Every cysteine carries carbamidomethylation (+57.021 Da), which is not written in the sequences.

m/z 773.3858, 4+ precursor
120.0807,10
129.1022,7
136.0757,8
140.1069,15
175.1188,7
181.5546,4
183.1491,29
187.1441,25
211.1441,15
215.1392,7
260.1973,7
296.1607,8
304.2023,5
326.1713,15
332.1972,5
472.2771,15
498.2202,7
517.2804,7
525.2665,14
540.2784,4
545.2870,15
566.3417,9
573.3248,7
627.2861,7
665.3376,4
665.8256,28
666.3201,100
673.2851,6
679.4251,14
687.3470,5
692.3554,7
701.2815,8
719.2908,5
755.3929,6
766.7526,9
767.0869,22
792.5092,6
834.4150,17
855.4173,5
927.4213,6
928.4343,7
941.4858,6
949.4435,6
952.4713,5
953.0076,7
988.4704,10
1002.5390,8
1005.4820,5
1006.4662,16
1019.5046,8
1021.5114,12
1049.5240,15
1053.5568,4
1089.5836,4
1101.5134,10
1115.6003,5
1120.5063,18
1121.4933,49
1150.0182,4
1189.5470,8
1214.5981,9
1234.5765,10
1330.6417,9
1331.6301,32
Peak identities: y_1 +R 175.1188 | y_4 +PLC 545.2870 | y_5 +F 692.3554 | y_6 +Y 855.4173 | y_7 +P 952.4713 | y_8 +P 1049.5240 | y_8 2+ 525.2665 | y_16 2+ 988.4704 | y_18 2+ +CY 1150.0182 | b_4 566.3417 | b_5 +I 679.4251 | b_6 +I 792.5092 | b_8 +CY 1115.6003 | b_16 2+ 1021.5114 | imm. F 120.0807 | imm. Y 136.0757
Call: RK(prop)PQIICYPETGHYIEPPYFPLCR - 0.35

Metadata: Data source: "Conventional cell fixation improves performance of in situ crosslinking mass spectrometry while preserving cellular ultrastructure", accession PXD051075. Species in the dataset: Escherichia coli and Homo sapiens. The sample: strain: A549; material: cells; treatment: 4% formaldehyde fixation; dose: 1 mM labeling reagent; time: 30 min labeling; medium: Ham's F-12K with 10% FBS. The proteins had been digested by trypsin. The mass spectrometer used was Orbitrap Eclipse, with HCD as the fragmentation method.